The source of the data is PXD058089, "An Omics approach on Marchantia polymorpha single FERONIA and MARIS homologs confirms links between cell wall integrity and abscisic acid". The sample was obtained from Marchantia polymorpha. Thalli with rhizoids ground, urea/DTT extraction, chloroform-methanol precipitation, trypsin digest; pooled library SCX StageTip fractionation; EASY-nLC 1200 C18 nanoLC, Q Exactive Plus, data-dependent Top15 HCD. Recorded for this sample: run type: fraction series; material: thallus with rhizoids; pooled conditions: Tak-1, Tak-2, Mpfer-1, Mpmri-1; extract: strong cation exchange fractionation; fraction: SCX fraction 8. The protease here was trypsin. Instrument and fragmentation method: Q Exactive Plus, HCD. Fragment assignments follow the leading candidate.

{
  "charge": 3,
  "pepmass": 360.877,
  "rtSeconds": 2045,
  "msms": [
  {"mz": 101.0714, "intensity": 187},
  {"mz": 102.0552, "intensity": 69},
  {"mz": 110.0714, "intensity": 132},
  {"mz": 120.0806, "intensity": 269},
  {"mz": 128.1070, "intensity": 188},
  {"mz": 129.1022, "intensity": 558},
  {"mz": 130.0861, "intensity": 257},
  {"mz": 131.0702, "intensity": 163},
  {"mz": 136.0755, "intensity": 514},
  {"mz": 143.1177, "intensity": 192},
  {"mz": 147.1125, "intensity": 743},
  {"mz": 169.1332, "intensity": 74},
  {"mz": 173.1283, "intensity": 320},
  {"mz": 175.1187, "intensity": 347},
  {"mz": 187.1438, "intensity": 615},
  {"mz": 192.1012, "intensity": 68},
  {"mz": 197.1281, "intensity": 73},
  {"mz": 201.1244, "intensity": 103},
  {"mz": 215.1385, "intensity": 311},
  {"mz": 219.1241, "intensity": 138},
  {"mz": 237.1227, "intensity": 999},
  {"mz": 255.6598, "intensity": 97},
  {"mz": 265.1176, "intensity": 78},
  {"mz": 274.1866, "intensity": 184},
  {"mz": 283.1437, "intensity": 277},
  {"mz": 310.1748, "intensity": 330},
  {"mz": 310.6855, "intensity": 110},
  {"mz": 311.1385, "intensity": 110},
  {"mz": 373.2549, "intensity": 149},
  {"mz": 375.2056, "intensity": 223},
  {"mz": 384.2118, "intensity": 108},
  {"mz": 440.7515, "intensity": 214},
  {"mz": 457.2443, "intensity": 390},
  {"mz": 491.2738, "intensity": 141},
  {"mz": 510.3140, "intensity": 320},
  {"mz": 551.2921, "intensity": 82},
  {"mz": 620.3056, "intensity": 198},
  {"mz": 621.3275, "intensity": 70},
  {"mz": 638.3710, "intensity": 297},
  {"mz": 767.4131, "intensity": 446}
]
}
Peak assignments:
- 175.1187: y1+ +R
- 274.1866: y2+ +V
- 373.2549: y3+ +V
- 510.3140: y4+ +H
- 255.6598: y4++
- 638.3710: y5+ +Q
- 767.4131: y6+ +E
- 384.2118: y6++
- 440.7515: y7++ +L
- 491.2738: y8++ +T
- 201.1244: b2+ +VT
- 375.2056: y6-H2O++
- 173.1283: a2+
- 101.0714: Imm-Q
- 102.0552: Imm-E
- 110.0714: Imm-H
Peptide call: VTLEQHVVR
Certainty: 99%
Mods: none
Formula: C47H81N15O14
Calculated monoisotopic mass: 1079.6087 Da
Bond coverage: 8 of 8
Neutral mass: 1079.609 Da
Stretches of unproven order: none